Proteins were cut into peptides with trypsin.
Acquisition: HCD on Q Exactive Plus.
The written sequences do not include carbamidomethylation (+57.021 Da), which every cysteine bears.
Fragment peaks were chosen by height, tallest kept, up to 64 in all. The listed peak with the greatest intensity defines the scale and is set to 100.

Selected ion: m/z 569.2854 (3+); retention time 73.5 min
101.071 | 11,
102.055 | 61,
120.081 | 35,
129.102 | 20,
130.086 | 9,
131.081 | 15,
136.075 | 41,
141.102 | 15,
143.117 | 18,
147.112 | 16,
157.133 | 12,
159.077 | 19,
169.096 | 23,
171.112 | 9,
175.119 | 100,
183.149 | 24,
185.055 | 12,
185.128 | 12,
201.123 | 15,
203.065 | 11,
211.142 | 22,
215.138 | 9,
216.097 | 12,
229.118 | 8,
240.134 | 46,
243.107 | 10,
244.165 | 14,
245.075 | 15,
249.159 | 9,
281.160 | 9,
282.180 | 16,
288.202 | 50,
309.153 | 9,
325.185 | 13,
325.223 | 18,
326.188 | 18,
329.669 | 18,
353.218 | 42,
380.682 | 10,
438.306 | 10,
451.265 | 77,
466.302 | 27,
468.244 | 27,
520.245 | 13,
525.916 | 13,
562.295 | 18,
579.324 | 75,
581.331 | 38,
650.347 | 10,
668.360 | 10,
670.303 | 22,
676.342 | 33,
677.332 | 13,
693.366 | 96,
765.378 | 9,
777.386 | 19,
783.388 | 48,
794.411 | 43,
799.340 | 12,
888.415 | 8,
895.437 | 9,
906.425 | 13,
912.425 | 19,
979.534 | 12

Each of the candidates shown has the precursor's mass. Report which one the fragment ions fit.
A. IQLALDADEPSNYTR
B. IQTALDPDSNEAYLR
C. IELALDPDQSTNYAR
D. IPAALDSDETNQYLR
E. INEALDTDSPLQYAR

Answer: D
A count of matched b and y ions gives 1 for A, 4 for B, 1 for C, 14 for D and 1 for E.

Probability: 0.90
Other candidates: PIAALDSDETNQYLR, probability 0.05
Identified fragments for the leading candidate: immonium Q (101.071), immonium E (102.055), immonium Y (136.075), internal-PA-CO (141.102), internal-AL-CO (157.133), internal-PA (169.096), y1 (175.119), a2 (183.149), internal-DS-H2O (185.055), internal-AL (185.128), internal-LD-CO (201.123), internal-DS (203.065), b2 (211.142), internal-TN (216.097), internal-LD (229.118), internal-PAA (240.134), internal-NQ (243.107), internal-DE (245.075), b3 (282.180), y2 (288.202), a4 (325.223), b4 (353.218), a5 (438.306), y3 (451.265), b5 (466.302), internal-PAALD (468.244), y4-NH3 (562.295), y4 (579.324), b6 (581.331), b7-H2O (650.347), b7 (668.360), y5-NH3 (676.342), y5 (693.366), b8-H2O (765.378), y6-NH3 (777.386), b8 (783.388), y6 (794.411), y7-NH3 (906.425), b9 (912.425)